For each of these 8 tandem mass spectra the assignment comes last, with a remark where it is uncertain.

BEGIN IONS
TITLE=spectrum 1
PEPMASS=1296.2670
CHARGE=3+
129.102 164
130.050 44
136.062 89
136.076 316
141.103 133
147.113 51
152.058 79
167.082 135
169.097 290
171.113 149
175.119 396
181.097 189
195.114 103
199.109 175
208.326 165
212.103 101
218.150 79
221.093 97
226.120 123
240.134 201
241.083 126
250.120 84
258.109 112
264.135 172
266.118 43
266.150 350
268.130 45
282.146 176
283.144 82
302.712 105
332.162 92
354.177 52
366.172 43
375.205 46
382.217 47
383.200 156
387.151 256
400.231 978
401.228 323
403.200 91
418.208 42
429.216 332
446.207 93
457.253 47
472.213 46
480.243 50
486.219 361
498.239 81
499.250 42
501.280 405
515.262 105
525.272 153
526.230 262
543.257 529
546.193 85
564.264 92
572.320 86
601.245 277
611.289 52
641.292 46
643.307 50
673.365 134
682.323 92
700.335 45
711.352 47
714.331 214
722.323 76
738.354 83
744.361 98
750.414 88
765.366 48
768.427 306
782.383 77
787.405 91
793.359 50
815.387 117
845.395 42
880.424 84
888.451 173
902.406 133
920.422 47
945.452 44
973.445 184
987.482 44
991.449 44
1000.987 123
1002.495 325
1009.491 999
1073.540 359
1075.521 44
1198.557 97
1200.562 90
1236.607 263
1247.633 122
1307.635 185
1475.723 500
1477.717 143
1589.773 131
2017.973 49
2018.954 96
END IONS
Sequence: ERPISEM[Oxidation]TVSEISGSSIPNSPEPAPVSPT[Phospho]PSNPQDR with an M+1 precursor (very weak) / ERPISEM[Oxidation]TVSEISGSSIPNSPEPAPVS[Phospho]PTPSNPQDR with an M+1 precursor (very weak)
The doubt is over which residue is modified.
Ion assignments (top candidate): 175.119 y1, 418.208 y3, 515.262 y4, 383.200 b3, 1475.723 b13, 738.354 b13++, 498.239 y4-NH3, 611.289 y5-H2O, 714.331 y13-H2O++, 1200.562 y24-H3PO4++, 366.172 b3-NH3, 240.134 b4-NH3++, 472.213 b8-NH3++, 845.395 b16-NH3++

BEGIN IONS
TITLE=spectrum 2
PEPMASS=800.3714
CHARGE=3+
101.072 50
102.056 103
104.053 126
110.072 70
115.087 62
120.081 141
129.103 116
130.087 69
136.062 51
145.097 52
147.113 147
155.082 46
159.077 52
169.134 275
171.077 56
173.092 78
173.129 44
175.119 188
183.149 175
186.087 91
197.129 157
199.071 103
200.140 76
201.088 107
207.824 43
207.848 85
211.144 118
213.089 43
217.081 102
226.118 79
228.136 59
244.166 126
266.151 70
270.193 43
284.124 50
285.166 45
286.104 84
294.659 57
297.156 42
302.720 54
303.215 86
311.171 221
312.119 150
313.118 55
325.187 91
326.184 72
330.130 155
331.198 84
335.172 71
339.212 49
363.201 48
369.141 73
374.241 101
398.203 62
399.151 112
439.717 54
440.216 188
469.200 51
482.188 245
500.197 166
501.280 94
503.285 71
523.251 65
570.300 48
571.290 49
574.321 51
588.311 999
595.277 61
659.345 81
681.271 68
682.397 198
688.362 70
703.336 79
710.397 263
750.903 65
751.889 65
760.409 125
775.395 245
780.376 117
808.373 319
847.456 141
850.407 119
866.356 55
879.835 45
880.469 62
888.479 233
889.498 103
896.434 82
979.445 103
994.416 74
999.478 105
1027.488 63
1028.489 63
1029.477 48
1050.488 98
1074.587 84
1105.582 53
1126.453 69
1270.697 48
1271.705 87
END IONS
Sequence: RLS[Phospho]QSGVPLNDTAEFDPQTSR with an M+1 precursor (weak) / RLSQS[Phospho]GVPLNDTAEFDPQTSR with an M+1 precursor (very weak)
The doubt is over which residue is modified.
Protein's organism: Neurospora crassa
Ion assignments (top candidate): 175.119 y1, 363.201 y3, 588.311 y5, 294.659 y5++, 703.336 y6, 850.407 y7, 979.445 y8, 1050.488 y9, 270.193 b2, 808.373 b7, 570.300 y5-H2O, 571.290 y5-NH3, 339.212 b3-H3PO4, 710.397 b7-H3PO4, 780.376 a7, 325.187 internal PLN, 440.216 internal PLND, 101.072 immonium Q, 102.056 immonium E, 120.081 immonium F

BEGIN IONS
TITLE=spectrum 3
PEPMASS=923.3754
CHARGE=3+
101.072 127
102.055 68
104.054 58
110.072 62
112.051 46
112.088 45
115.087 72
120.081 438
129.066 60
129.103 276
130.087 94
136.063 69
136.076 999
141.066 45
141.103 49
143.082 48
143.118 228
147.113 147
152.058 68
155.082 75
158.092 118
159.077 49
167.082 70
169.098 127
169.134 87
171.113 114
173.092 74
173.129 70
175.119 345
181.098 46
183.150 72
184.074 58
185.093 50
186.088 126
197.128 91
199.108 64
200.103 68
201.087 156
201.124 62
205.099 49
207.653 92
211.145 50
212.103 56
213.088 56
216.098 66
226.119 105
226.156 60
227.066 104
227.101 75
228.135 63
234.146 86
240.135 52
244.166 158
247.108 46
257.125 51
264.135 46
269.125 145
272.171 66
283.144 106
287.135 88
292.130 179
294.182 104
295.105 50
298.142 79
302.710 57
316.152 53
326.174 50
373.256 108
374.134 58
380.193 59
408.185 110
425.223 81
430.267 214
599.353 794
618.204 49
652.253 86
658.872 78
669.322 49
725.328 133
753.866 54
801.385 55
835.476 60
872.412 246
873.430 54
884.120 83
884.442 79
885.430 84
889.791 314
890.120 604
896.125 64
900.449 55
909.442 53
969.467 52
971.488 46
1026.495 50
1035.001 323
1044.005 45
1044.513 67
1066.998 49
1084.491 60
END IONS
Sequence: AGYFGSNDVDARS[Phospho]EAGT[Phospho]AIGAGDMFK with an M+1 precursor (very weak) / AGYFGS[Phospho]NDVDARSEAGT[Phospho]AIGAGDMFK with an M+1 precursor (very weak) / AGYFGS[Phospho]NDVDARS[Phospho]EAGTAIGAGDMFK with an M+1 precursor (very weak)
The doubt is over which residue is modified.
Ion assignments (top candidate): 147.113 y1, 294.182 y2, 425.223 y3, 725.328 y7, 909.442 y9, 129.066 b2, 292.130 b3, 129.103 y1-H2O, 130.087 y1-NH3, 101.072 a2, 264.135 a3, 186.088 internal GAG, 374.134 internal GSND, 102.055 immonium E, 104.054 immonium M, 112.088 immonium R-NH3, 120.081 immonium F, 136.076 immonium Y

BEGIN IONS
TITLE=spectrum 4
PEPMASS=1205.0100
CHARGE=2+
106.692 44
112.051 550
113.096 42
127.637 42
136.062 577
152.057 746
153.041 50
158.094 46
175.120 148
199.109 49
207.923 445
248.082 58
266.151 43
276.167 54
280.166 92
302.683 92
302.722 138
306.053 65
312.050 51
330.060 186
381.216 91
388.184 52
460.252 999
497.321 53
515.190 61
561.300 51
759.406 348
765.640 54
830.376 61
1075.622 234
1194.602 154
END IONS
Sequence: TSSGMSPTVTS[Phospho]PPATS[Phospho]PTTPSTR with an M+1 precursor (very weak) / TSSGMS[Phospho]PTVTSPPATS[Phospho]PTTPSTR with an M+1 precursor (very weak) / TSSGMSPTVT[Phospho]SPPATS[Phospho]PTTPSTR with an M+1 precursor (very weak) / TSSGMSPT[Phospho]VTSPPATS[Phospho]PTTPSTR with an M+1 precursor (very weak)
The doubt is over which residue is modified.
Ion assignments (top candidate): 175.120 y1, 276.167 y2, 460.252 y4, 561.300 y5, 759.406 y7, 158.094 y1-NH3, 830.376 b9-H2O, 266.151 internal PPA

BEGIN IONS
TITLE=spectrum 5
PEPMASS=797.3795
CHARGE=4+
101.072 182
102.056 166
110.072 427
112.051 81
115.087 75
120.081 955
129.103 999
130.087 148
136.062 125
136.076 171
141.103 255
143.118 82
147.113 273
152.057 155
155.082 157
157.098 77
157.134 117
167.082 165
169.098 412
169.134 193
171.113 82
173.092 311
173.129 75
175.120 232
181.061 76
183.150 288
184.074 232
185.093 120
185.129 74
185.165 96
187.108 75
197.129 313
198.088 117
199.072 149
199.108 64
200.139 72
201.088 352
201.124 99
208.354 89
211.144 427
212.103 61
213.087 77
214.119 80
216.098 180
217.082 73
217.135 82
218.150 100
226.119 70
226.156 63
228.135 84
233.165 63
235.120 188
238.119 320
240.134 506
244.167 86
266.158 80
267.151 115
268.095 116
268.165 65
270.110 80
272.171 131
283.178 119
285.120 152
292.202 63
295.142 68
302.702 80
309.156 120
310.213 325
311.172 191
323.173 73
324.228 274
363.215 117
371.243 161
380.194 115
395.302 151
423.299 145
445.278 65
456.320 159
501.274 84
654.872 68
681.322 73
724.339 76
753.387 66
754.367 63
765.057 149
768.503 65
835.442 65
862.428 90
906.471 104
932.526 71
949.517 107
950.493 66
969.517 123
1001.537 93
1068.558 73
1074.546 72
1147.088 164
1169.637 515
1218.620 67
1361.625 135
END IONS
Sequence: AESQS[Phospho]PAAAPAATTKPHKPDQDAFNENLAK with an M+1 precursor (moderate) / AES[Phospho]QSPAAAPAATTKPHKPDQDAFNENLAK with an M+1 precursor (very weak)
The doubt is over which residue is modified.
Protein's organism: Neurospora crassa
Ion assignments (top candidate): 147.113 y1, 218.150 y2, 445.278 y4, 835.442 y7, 906.471 y8, 1361.625 y12, 681.322 y12++, 862.428 y15++, 1147.088 y21++, 765.057 y21+++, 201.088 b2, 129.103 y1-H2O, 130.087 y1-NH3, 200.139 y2-H2O, 201.124 y2-NH3, 270.110 b3-H2O, 724.339 b8-H3PO4, 173.092 a2, 214.119 internal AAA, 240.134 internal PAA, 311.172 internal PAAA, 363.215 internal KPH, 101.072 immonium Q, 102.056 immonium E, 110.072 immonium H, 120.081 immonium F

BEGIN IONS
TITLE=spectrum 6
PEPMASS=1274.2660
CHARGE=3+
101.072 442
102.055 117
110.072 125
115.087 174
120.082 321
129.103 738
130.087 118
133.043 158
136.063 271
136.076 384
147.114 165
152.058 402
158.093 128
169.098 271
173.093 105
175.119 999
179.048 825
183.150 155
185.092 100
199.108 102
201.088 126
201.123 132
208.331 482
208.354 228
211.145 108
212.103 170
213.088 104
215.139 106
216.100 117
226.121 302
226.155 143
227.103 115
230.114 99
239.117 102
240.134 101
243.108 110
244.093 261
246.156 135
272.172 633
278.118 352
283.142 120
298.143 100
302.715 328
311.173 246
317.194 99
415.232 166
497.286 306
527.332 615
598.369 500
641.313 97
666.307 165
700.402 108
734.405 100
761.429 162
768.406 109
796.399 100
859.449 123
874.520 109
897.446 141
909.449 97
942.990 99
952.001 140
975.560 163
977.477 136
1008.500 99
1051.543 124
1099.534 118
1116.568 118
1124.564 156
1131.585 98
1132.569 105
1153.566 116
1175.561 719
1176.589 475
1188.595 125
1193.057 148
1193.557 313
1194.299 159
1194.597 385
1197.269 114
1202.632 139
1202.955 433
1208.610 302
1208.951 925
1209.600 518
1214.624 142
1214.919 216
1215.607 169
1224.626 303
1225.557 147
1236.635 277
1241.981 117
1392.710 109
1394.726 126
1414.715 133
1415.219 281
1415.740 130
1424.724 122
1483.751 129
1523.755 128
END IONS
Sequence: LSQQTTHTQQQIQAQGQSYS[Phospho]RPTS[Phospho]TLYAPIAAR with an M+1 precursor (very weak) / LSQQTTHTQQQIQAQGQS[Phospho]YSRPTS[Phospho]TLYAPIAAR with an M+1 precursor (very weak) / LSQQTTHTQQQIQAQGQSYSRPT[Phospho]S[Phospho]TLYAPIAAR with an M+1 precursor (very weak) / LSQQTTHTQQQIQAQGQS[Phospho]YS[Phospho]RPTSTLYAPIAAR with an M+1 precursor (very weak)
The doubt is over which residue is modified.
Ion assignments (top candidate): 175.119 y1, 246.156 y2, 317.194 y3, 527.332 y5, 598.369 y6, 761.429 y7, 874.520 y8, 975.560 y9, 201.123 b2, 796.399 b7, 897.446 b8, 1153.566 b10, 641.313 b11++, 1394.726 b12, 158.093 y1-NH3, 1124.564 y10-H2O, 311.173 b3-H2O, 768.406 a7, 101.072 immonium Q, 110.072 immonium H, 136.076 immonium Y

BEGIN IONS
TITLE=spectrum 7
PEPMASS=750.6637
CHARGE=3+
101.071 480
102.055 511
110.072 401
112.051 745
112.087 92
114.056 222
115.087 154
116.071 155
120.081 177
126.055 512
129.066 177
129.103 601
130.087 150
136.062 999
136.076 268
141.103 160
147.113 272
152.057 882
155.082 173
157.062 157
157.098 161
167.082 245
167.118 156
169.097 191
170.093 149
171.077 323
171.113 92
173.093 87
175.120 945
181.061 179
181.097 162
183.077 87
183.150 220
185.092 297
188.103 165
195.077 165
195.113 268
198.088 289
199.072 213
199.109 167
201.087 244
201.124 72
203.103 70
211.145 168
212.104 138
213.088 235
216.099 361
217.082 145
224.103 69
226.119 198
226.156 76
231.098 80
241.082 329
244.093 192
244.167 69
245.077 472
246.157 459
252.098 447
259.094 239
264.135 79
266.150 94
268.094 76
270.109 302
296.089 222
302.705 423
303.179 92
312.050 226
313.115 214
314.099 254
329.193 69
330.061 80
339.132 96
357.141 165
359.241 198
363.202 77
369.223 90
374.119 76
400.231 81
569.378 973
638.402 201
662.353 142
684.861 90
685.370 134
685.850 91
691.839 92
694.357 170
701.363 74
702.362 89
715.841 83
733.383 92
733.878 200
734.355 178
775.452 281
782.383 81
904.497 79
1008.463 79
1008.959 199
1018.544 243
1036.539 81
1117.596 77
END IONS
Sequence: QSDEEETSQVNEHS[Phospho]PLLAR with an M+1 precursor (strong)
Modified residues: phosphorylation on S14; Protein's organism: Neurospora crassa
Ion assignments: 175.120 y1, 246.157 y2, 359.241 y3, 569.378 y5, 715.841 y12++, 216.099 b2, 638.402 y6-H3PO4, 775.452 y7-H3PO4, 904.497 y8-H3PO4, 1018.544 y9-H3PO4, 198.088 b2-H2O, 199.072 b2-NH3, 313.115 b3-H2O, 314.099 b3-NH3, 101.071 a1, 188.103 a2, 374.119 internal DEE, 102.055 immonium E, 110.072 immonium H, 112.087 immonium R-NH3

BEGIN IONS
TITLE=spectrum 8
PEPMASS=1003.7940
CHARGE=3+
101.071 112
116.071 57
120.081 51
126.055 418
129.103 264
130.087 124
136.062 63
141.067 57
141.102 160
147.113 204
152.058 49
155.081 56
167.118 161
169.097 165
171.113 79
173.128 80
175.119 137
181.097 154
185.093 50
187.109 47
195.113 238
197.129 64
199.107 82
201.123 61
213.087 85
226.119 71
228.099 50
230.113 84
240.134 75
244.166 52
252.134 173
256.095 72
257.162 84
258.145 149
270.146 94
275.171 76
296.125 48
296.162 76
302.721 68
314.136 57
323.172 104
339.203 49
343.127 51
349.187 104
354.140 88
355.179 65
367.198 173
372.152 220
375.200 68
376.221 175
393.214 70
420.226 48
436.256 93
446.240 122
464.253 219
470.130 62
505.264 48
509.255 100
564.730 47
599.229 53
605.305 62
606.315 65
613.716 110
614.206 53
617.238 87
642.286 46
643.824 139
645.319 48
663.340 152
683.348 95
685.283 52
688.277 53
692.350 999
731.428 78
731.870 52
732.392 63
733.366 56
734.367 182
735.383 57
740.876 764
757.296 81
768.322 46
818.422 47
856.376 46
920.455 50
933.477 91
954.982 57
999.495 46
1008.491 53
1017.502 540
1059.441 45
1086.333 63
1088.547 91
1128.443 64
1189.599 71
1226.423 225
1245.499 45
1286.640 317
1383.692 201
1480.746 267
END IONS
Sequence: SGSGT[Phospho]PDTTSDASVLAPPPTAPWAGTETQK with an M+2 precursor (weak) / SGS[Phospho]GTPDTTSDASVLAPPPTAPWAGTETQK with an M+2 precursor (very weak) / S[Phospho]GSGTPDTTSDASVLAPPPTAPWAGTETQK with an M+2 precursor (very weak)
The doubt is over which residue is modified.
Protein's organism: Neurospora crassa
Ion assignments (top candidate): 147.113 y1, 275.171 y2, 376.221 y3, 505.264 y4, 606.315 y5, 734.367 y7, 920.455 y8, 1017.502 y9, 509.255 y9++, 1088.547 y10, 1286.640 y12, 643.824 y12++, 1383.692 y13, 692.350 y13++, 1480.746 y14, 740.876 y14++, 470.130 b5, 129.103 y1-H2O, 130.087 y1-NH3, 257.162 y2-H2O, 258.145 y2-NH3, 645.319 y6-H2O, 999.495 y9-H2O, 683.348 y13-H2O++, 731.870 y14-H2O++, 372.152 b5-H3PO4, 685.283 b8-H3PO4, 1226.423 b13-H2O, 141.102 internal AP-CO, 167.118 internal PP-CO, 169.097 internal AP, 171.113 internal PT-CO, 181.097 internal PT-H2O, 185.093 internal PD-CO, 187.109 internal SV, 195.113 internal PP, 199.107 internal PT, 213.087 internal PD, 230.113 internal TQ, 252.134 internal PTA-H2O, 270.146 internal PTA, 296.125 internal PDT-H2O, 296.162 internal PPT, 314.136 internal PDT, 355.179 internal APW, 367.198 internal PPTA, 393.214 internal PPPT, 464.253 internal PPPTA, 642.286 internal PWAGTE, 101.071 immonium Q

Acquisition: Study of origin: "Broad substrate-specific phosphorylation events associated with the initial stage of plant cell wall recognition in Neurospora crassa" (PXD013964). The sample is from Neurospora crassa. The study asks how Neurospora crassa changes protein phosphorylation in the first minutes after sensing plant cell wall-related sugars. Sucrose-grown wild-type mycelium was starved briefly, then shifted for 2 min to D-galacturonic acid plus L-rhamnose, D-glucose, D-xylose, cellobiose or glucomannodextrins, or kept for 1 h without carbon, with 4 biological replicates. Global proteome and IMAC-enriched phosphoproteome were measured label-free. Proteolysis was carried out with trypsin. Instrument: Q Exactive.